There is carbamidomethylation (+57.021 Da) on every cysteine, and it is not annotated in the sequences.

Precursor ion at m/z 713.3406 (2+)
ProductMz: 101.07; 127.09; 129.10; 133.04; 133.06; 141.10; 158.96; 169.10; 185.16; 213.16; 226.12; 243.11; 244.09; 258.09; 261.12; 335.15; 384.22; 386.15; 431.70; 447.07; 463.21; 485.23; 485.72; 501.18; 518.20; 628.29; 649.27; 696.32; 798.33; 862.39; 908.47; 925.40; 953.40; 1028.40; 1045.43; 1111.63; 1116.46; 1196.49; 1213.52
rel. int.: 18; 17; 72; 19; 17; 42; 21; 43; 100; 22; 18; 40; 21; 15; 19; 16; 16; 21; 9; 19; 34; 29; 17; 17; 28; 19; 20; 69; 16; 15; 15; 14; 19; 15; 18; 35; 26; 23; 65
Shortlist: {"VLPACRPNPCQN": "99%"}
PTMs: only the fixed ones
Monoisotopic mass: 1424.6653 Da
Precursor error: +1.0 ppm
Backbone bonds with an ion: 6 of 11
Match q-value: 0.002
From protein: Factor VII-activating protease (Habp2, Q8K0D2)
Protein's organism: Mus musculus
Order taken from the database: V1-L2, C5-N8, P9-C10
Peak annotations: 185.16 a2, 696.32 int. PACRPN, 1213.52 y10, 243.11 y2-H2O, 485.23 int. PACR, 518.20 y4, 1116.46 y9, 1196.49 y10-NH3, 213.16 b2, 244.09 y2-NH3, 386.15 int. PCQ, 261.12 y2, 133.04 imm. C(cam), 1045.43 y8, 101.07 imm. Q, 501.18 y4-NH3, 133.06 y1, 1028.40 y8-NH3, 908.47 b8

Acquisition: Sample organism: Mus musculus. Experimental condition: strain: CD1; material: plasma; extract: heparin-bound fraction; health: normal pancreas. Digestion protease: trypsin. For these measurements the instrument was Q Exactive.